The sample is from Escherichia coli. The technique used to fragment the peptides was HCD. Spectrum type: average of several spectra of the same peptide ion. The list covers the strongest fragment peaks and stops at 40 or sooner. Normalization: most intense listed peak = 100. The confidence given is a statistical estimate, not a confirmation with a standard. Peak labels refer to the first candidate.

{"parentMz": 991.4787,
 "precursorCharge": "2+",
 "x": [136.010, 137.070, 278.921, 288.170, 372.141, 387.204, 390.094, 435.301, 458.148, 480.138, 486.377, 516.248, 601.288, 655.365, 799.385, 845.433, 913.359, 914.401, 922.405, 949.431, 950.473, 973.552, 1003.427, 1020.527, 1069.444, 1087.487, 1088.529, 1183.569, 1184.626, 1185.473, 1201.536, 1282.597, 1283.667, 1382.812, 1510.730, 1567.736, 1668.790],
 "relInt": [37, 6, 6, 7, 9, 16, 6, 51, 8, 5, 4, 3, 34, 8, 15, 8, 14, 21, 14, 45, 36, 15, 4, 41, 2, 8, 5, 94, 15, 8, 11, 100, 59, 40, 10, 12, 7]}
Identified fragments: 601.288: b6; 949.431: y8; 1003.427: y9-NH3; 1183.569: y10; 1282.597: y11; 1510.730: y13; 1567.736: y14; 1668.790: y15
Possible identities:
1. AIETGEVVYADGNEVPYR (0.90)
Monoisotopic mass: 1980.9429 Da
Bonds covered: 7 of 17
Source protein: Sensor histidine kinase BtsS (btsS, P0AD14)
Organism: Escherichia coli